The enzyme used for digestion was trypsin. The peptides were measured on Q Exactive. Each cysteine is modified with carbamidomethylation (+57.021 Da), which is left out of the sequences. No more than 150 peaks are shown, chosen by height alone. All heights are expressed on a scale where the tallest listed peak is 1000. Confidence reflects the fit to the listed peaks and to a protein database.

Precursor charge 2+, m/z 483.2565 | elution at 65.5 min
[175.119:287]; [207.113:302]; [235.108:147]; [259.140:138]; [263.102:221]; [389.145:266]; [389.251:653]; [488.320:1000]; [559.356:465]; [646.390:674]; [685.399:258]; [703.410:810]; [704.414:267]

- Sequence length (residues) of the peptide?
  8 residues.

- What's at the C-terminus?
  R = arginine.

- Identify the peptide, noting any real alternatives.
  {"DFGEKLTR": "very high"}

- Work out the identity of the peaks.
  y(1) 175.119, y(3) 389.251, y(5) 646.390, y(6) 703.410, b(2) 263.102, y(2)-NH3 259.140, y(6)-H2O 685.399, a(2) 235.108, y(6) M+1 704.414

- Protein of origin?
  E3 ubiquitin-protein ligase TRIM32 (Trim32, Q8CH72), residues 149 to 156.

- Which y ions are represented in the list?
  y1, y3, y5 and y6.

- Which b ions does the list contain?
  b2.